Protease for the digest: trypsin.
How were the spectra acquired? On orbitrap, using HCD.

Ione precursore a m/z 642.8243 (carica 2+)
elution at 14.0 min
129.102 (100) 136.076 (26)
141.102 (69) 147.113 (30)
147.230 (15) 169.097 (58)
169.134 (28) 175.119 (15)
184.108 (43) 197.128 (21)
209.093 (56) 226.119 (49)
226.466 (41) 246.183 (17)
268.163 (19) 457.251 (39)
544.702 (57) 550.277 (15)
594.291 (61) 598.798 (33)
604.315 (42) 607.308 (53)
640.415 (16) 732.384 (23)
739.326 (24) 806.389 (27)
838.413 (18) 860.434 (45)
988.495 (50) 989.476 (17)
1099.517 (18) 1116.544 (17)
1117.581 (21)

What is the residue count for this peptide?
The peptide is 12 residues long.

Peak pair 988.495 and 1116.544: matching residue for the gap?
It works out to 128.049, which fits glutamine (Q) (residue mass 128.059).

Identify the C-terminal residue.
Arginine, i.e. R.

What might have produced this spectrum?
- APQQQQFGPGAR (very strong, 99%)

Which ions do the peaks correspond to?
141.10 is a2; 169.10 is b2; 175.12 is y1; 226.12 is PQ internal; 457.25 is y5; 550.28 is y10-NH3++; 598.80 is y11-NH3++; 604.32 is y6; 607.31 is y11++; 732.38 is y7; 860.43 is y8; 988.50 is y9; 1099.52 is y10-NH3; 1116.54 is y10